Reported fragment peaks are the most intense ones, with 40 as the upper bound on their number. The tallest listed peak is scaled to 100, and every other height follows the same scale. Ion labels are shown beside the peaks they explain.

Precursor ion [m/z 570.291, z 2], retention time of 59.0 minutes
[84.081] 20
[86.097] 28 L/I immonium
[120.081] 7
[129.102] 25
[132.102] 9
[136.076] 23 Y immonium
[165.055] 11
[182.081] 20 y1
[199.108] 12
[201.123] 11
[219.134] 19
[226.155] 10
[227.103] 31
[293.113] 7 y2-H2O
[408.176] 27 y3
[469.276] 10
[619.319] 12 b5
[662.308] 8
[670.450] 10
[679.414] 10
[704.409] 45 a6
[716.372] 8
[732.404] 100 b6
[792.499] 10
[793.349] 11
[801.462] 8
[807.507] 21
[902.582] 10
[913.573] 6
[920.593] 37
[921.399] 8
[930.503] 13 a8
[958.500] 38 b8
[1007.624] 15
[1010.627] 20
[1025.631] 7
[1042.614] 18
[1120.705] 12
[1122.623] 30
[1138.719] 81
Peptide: YLRDALPEY
P(correct): 90%
Mods: none; Chemical formula: C53H78N12O16; Calculated mass: 1138.5659 Da; Share of listed intensity explained: 39%; Bond coverage: 3 of 8; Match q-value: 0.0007; Protein: Large ribosomal subunit protein bL19m (MRPL19, P49406); Species: Homo sapiens; Precursor neutral mass: 1138.567 Da
Probable second peptide in the scan: KPKDPLKISL, 2+, precursor 569.86. Ions: 132.10 y1, 219.13 y2, 226.16 b2, 469.28 b4, 670.45 y6, 679.41 b6, 807.51 b7, 913.57 y8, 920.59 b8, 1007.62 b9, 1010.63 y9

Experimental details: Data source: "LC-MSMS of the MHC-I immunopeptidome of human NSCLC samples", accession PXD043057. Sample: Homo sapiens. Conditions of this sample: material: lung tumor tissue; clinical group: non-small cell lung carcinoma; extract: MHC class I immunoprecipitation (W6/32), eluted peptides. The peptides under study were measured in the absence of a protease digestion step. Acquired on orbitrap.